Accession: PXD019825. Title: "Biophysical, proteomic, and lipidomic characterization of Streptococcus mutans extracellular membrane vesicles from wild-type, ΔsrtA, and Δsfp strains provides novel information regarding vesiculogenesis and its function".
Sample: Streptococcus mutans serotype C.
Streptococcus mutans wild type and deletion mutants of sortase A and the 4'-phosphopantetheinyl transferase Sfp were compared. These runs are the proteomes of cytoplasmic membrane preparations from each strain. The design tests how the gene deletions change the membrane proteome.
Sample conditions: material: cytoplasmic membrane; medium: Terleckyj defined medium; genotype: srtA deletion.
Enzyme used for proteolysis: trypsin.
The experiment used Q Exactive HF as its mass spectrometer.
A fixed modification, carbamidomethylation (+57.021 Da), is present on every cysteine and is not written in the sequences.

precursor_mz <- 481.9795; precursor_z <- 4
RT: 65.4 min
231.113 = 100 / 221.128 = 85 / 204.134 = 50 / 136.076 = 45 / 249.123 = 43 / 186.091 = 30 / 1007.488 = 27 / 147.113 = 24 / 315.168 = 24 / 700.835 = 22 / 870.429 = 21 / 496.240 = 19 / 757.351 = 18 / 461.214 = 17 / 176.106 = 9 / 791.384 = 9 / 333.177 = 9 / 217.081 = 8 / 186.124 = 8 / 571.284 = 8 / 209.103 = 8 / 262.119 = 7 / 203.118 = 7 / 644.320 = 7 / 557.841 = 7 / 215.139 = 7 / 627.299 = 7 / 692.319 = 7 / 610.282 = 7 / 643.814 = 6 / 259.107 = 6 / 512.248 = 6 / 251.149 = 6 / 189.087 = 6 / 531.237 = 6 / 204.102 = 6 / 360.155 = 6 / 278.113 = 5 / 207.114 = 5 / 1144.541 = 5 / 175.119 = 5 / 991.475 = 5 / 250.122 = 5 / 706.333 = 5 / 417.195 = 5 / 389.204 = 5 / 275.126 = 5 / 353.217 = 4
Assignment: EFTFNAAHHLFNYEGK
Reliability: firm, 99%
PTMs: none
Elemental formula: C90H121N23O25
Monoisotopic mass: 1923.8904 Da
Mass error: -0.8 ppm
Bond coverage: 11 of 15
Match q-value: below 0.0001
Protein: 6-carboxy-5,6,7,8-tetrahydropterin synthase (SMU_917c, Q8DUK8)
Fragment assignments: Imm-Y at 136.076, y1 at 147.113, y2-H2O at 186.124, y2 at 204.134, internal AH at 209.103, a2 at 249.123, internal HL at 251.149, b2-H2O at 259.107, internal FN at 262.119, internal HH at 275.126, internal NY at 278.113, y3-H2O at 315.168, y3 at 333.177, b3-H2O at 360.155, internal AAHH at 417.195, y4 at 496.240, y5 at 610.282, y11^2+ at 643.814, y11^2+ 13C at 644.320, y12-NH3^2+ at 692.319, y12^2+ at 700.835, b12-H2O^2+ at 706.333, y6 at 757.351, y7 at 870.429, y8 at 1007.488, y9 at 1144.541